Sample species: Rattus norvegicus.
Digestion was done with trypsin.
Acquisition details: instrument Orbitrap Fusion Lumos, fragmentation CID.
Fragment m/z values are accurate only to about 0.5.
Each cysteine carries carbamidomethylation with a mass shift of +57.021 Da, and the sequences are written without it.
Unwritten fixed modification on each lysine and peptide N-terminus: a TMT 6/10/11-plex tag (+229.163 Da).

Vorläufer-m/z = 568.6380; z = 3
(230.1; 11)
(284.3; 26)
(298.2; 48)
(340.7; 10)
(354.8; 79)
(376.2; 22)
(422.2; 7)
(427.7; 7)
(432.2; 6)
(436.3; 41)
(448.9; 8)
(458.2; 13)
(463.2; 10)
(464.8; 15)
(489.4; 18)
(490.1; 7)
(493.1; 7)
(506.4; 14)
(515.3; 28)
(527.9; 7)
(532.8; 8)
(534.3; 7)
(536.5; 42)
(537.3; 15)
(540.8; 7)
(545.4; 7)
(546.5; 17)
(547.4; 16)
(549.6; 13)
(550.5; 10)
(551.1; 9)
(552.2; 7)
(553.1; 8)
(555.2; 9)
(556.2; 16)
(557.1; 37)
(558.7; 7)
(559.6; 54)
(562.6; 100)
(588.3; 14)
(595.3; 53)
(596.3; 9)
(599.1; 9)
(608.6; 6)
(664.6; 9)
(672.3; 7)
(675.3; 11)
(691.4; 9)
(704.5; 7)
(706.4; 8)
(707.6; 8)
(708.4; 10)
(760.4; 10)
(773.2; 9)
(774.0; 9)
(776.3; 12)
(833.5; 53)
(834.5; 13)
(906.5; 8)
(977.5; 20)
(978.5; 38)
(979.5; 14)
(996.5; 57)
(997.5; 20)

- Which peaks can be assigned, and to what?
  - 489.4: y4+
- 588.3: y5+ +V
- 675.3: y6+ +S
- 833.5: y8+ +GT
- 996.5: y9+ +Y
- 555.2: y10++ +L
- 458.2: b2+ +NN
- 595.3: b3+ +H
- 298.2: b3++
- 708.4: b4+ +L
- 354.8: b4++
- 436.3: b5++ +Y
- 464.8: b6++ +G
- 515.3: b7++ +T
- 558.7: b8++ +S
- 608.6: b9++ +V
- 506.4: b7-H2O++
- 562.6: precursor-H2O+++
- 596.3: b3+ isotope
- 834.5: y8+ isotope
- 997.5: y9+ isotope

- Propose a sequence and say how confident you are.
  NNHLYGTSVQSVR [confident, 99%]